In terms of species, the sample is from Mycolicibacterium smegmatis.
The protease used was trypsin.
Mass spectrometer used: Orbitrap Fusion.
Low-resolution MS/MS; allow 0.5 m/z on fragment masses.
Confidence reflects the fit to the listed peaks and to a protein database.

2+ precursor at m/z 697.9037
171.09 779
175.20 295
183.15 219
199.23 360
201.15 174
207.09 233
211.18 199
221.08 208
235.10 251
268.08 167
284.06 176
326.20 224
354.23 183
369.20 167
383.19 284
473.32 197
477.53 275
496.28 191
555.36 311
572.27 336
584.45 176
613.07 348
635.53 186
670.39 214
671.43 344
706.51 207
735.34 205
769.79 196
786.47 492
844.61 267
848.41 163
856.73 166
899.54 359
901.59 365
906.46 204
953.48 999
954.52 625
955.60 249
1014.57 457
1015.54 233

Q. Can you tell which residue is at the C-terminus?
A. Arginine, symbol R.

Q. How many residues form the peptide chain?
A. 14 residues long.

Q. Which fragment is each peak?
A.
175.20	y1
473.32	y5
572.27	y6
671.43	y7
786.47	y8
899.54	y9
1014.57	y10
613.07	y12(2+)
171.09	b2
268.08	b3
496.28	b5
555.36	y6-NH3 or y11-H2O(2+)
1015.54	y10 iso1

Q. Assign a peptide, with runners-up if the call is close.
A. LGPLDIDVVAGVAR
How sure: secure
Could also be: none found

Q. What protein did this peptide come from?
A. N-acetylglucosamine-6-phosphate deacetylase (nagA, A0QU89), residues 281 to 294.

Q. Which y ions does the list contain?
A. y1, y5, y6, y7, y8, y9, y10 and y12.

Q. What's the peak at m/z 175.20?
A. For m/z 175.20, the assignment is y1: the last residue (R), charge 1+.

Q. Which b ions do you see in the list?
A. b2, b3 and b5.